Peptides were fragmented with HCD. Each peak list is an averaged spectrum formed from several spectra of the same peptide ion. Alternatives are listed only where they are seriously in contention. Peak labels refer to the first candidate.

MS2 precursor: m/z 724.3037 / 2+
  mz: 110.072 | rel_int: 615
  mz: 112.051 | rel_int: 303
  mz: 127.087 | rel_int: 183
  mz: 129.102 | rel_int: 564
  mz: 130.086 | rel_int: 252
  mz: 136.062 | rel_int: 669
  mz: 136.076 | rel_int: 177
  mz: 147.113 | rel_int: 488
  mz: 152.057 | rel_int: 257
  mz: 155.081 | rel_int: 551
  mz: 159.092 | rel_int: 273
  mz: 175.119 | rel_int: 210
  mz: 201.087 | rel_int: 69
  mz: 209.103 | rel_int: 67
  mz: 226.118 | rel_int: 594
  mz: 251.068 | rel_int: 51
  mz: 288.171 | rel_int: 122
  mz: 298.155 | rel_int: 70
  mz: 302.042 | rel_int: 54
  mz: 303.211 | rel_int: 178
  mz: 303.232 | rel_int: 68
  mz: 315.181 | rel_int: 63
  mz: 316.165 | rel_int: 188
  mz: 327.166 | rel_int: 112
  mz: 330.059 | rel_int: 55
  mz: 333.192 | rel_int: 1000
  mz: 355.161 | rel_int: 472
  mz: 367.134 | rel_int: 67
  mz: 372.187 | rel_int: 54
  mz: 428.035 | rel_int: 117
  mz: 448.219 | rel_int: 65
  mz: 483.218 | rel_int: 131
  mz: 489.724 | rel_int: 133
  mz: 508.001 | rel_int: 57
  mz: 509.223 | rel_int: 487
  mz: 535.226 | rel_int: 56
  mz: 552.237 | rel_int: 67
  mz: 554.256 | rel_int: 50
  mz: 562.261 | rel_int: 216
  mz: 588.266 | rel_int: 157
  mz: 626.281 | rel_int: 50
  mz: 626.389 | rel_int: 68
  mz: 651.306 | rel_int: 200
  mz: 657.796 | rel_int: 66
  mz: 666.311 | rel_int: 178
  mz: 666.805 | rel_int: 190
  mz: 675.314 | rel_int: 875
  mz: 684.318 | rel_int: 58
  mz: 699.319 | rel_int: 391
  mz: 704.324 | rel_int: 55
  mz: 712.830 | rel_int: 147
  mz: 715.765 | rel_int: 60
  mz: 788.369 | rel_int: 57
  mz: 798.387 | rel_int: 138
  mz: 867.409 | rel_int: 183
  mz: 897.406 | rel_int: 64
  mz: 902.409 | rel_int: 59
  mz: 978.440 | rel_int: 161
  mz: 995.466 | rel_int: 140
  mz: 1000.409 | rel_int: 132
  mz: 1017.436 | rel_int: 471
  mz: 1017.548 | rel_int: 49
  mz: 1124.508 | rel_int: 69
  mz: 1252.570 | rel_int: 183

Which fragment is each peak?
immonium H: 110.072
a2: 127.087
y1-H2O: 129.102
y1-NH3: 130.086
y1: 147.113
b2: 155.081
immonium W: 159.092
int. AE: 201.087
b3: 226.118
y2-H2O: 315.181
y2-NH3: 316.165
a4: 327.166
y2: 333.192
b4: 355.161
int. HND: 367.134
y3: 448.219
b5: 483.218
b10-H3PO4++: 509.223
b6-H3PO4: 552.237
y4: 562.261
b7-H3PO4: 651.306
p-H3PO4++: 675.314
y5: 699.319
b8-H3PO4: 788.369
y6: 798.387
y7-H3PO4: 867.409
b9-H3PO4: 902.409
y8-H3PO4: 995.466
b10-H3PO4: 1017.436
y9-H3PO4: 1124.508
y11-H3PO4: 1252.570

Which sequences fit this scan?
PGAEQS(ph)VHNDWK (prob. 0.99)

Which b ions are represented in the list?
b2, b3, b4 and b5.